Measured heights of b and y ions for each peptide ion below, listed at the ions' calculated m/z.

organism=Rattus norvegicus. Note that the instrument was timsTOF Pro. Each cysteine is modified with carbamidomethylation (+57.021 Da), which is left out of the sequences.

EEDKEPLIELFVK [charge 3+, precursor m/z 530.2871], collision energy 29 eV
246.181 34 y2
374.734 100 y6^2
393.250 50 y3
506.334 54 y4
635.376 72 y5
728.310 33 b6
748.460 44 y6
841.394 32 b7
861.544 25 y7

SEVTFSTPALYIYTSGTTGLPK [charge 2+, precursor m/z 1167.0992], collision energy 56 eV
244.166 62 y2
316.150 94 b3
417.198 71 b4
515.319 82 y5
564.266 95 b5
760.420 70 y8
861.468 62 y9
1024.531 100 y10
1033.520 23 b10
1137.615 53 y11
1196.583 64 b11
1300.678 79 y12

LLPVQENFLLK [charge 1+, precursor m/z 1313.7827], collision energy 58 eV
520.349 74 y4
634.392 47 y5
763.435 66 y6
891.493 60 y7
941.509 49 b8
1087.615 100 y9

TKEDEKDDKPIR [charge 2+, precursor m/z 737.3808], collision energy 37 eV
359.193 29 b3
385.256 48 y3
474.219 66 b4
513.351 100 y4
603.262 37 b5
628.378 44 y5
731.357 78 b6
743.405 34 y6
846.384 27 b7
871.500 98 y7
961.411 47 b8
1000.542 33 y8
1089.506 22 b9
1115.569 43 y9
1186.559 31 b10
1244.612 38 y10
1299.643 34 b11

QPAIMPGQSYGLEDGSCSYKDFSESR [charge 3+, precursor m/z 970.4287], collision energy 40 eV
262.151 56 y2
541.280 63 b5
711.801 52 y12^2
740.321 43 y6
769.315 100 y13^2
868.416 29 y7
1000.421 50 y17^2
1043.937 54 y18^2
1136.477 36 y20^2
1185.003 55 y21^2
1250.523 48 y22^2
1307.065 69 y23^2

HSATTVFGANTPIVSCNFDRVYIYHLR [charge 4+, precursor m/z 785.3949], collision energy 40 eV
296.135 45 b3
372.687 71 b7^2
401.198 19 b8^2
436.717 46 b9^2
493.738 38 b10^2
498.231 25 b5
544.262 56 b11^2
597.299 63 b6
701.409 19 y5
744.367 48 b7
801.389 29 b8
822.396 51 b16^2
828.409 12 y12^2
864.473 34 y6
871.925 52 y13^2
872.426 59 b9
879.417 28 b17^2
921.459 39 y14^2
978.001 17 y15^2
986.469 40 b10
1026.528 100 y16^2
1077.052 40 y17^2
1087.517 19 b11
1088.516 25 b20^2
1119.642 24 y8
1169.592 60 y19^2
1198.102 19 y20^2

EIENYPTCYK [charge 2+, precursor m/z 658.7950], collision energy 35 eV
372.177 32 b3
470.207 13 y3
486.219 31 b4
571.254 34 y4
649.283 13 b5
668.307 100 y5
831.371 15 y6
847.383 18 b7
945.413 21 y7
1074.456 19 y8
1187.540 11 y9

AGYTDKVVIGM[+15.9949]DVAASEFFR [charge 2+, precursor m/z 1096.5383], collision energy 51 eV
292.129 16 b3
393.177 33 b4
508.204 100 b5
636.299 16 b6
735.367 14 b7
834.436 16 b8
947.520 20 b9
1004.541 16 b10
1188.535 39 y10
1245.557 58 y11
1358.641 26 y12
1457.709 48 y13

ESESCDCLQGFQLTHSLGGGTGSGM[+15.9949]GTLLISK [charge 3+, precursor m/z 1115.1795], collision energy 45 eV
347.229 33 y3
573.397 51 y5
593.187 70 b5
647.837 83 y14^2
708.214 71 b6
731.466 46 y7
844.935 100 y18^2
878.502 57 y8
895.459 50 y19^2
935.523 54 y9
952.001 95 y20^2
981.329 38 b8
996.925 65 b17^2
1016.031 55 y21^2
1022.555 25 y10
1079.577 50 y11
1109.387 22 b9
1118.076 49 y23^2
1166.409 37 b10
1237.646 34 y13
1238.647 19 y25^2
1294.667 40 y14
1318.662 53 y26^2
1441.536 45 b12

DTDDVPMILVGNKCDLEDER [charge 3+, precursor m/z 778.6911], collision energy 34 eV
217.082 7 b2
304.162 24 y2
419.188 13 y3
447.136 27 b4
546.204 34 b5
589.759 36 y9^2
618.270 35 y10^2
643.257 8 b6
661.315 20 y5
667.804 27 y11^2
776.342 24 y6
780.888 21 y13^2
846.408 19 y14^2
887.382 16 b8
894.935 100 y15^2
936.373 17 y7
944.469 32 y16^2
1000.466 22 b9
1001.982 17 y17^2
1059.496 16 y18^2